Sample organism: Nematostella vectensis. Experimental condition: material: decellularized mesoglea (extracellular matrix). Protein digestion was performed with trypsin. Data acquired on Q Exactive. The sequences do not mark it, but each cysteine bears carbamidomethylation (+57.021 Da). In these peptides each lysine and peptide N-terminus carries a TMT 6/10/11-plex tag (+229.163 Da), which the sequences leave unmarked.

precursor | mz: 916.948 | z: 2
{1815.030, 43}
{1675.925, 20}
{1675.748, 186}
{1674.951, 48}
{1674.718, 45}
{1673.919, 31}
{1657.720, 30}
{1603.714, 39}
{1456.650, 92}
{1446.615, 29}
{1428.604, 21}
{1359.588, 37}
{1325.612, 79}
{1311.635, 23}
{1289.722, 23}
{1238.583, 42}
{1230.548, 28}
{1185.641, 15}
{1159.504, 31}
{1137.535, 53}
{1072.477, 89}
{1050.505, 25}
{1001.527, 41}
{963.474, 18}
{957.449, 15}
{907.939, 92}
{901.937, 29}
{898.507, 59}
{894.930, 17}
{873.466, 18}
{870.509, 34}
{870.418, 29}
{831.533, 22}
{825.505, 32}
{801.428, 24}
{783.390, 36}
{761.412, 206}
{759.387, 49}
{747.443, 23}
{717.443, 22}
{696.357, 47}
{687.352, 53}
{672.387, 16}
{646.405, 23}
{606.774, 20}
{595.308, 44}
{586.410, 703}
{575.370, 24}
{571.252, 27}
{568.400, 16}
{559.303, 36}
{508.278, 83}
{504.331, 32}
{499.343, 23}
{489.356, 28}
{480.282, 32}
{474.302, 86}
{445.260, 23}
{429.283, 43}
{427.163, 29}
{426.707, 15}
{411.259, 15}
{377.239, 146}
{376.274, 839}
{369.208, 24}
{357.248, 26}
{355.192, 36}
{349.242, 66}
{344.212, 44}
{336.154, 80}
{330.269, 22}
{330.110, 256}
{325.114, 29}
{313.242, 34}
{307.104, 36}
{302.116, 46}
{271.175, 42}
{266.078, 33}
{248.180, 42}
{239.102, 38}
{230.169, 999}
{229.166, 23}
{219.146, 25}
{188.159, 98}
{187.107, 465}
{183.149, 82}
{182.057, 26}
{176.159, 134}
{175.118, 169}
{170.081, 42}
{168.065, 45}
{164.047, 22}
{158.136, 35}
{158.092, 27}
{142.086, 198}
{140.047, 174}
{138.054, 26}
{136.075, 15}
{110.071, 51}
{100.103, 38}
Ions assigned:
175.118 → y1
474.302 → y4
761.412 → y7
963.474 → y9
1050.505 → y10
1137.535 → y11
1238.583 → y12
1325.612 → y13
1456.650 → y14
377.239 → b1
508.278 → b2
595.308 → b3
696.357 → b4
783.390 → b5
870.418 → b6
957.449 → b7
1072.477 → b8
1159.504 → b9
1230.548 → b10
1359.588 → b11
1446.615 → b12
158.092 → y1-NH3
271.175 → y2-NH3
1428.604 → b12-H2O
349.242 → a1
480.282 → a2
907.939 → prec-H2O++
230.169 → cleaved tag
Match: FMSTSSSDSAESVIR (confident, 99%)
PTMs: only the fixed ones; Elemental formula: C73[13C]4H126N19[15N]O29S; Cleavages seen: 13 of 14; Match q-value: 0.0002; Protein: Prefoldin subunit 3 (NEMVEDRAFT_v1g176056, A7T0Y5); Protein positions: 33-47; Protein's organism: Nematostella vectensis